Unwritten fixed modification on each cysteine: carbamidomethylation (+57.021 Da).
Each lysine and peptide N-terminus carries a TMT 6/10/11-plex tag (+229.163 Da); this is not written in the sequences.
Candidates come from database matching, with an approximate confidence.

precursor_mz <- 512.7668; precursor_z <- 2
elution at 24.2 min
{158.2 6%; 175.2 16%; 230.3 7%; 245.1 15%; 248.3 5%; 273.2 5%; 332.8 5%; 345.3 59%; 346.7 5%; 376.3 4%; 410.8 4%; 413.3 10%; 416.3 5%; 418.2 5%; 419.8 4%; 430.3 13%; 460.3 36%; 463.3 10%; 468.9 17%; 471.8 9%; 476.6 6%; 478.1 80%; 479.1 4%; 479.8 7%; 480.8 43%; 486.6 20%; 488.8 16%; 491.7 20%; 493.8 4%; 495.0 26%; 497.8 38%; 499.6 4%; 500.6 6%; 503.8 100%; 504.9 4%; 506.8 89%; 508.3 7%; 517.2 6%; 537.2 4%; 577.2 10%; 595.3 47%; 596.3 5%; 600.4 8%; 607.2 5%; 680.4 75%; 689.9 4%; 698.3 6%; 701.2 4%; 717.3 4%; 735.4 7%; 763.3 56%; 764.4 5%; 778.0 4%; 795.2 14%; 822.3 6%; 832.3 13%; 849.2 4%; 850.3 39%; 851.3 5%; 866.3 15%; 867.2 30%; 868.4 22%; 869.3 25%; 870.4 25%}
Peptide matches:
* DYSPASR: 99%
Mods: only the fixed ones | Molecular formula: C41[13C]4H70N11[15N]O15 | Share of listed intensity explained: 41% | Bond coverage: 5 of 6 | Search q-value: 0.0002 | From protein: Ankyrin repeat and IBR domain-containing protein 1 (Ankib1, Q6ZPS6) | Organism: Mus musculus | Observed mass: 1023.519 Da | Stretches of unproven order: P4-A5
Assignments:
| m/z | ion |
|---|---|
| 175.2 | y1+ |
| 430.3 | y4+ |
| 517.2 | y5+ |
| 680.4 | y6+ |
| 345.3 | b1+ |
| 508.3 | b2+ |
| 595.3 | b3+ |
| 763.3 | b5+ |
| 850.3 | b6+ |
| 245.1 | y2-NH3+ |
| 413.3 | y4-NH3+ |
| 577.2 | b3-H2O+ |
| 735.4 | a5+ |
| 503.8 | p-H2O++ |
| 596.3 | b3+ isotope |
| 764.4 | b5+ isotope |
| 851.3 | b6+ isotope |

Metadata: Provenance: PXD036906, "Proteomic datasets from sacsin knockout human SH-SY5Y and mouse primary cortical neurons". Derived from Mus musculus. Protein digestion was performed with trypsin. Which fragmentation method? CID. Fragment tolerance: 0.5 m/z.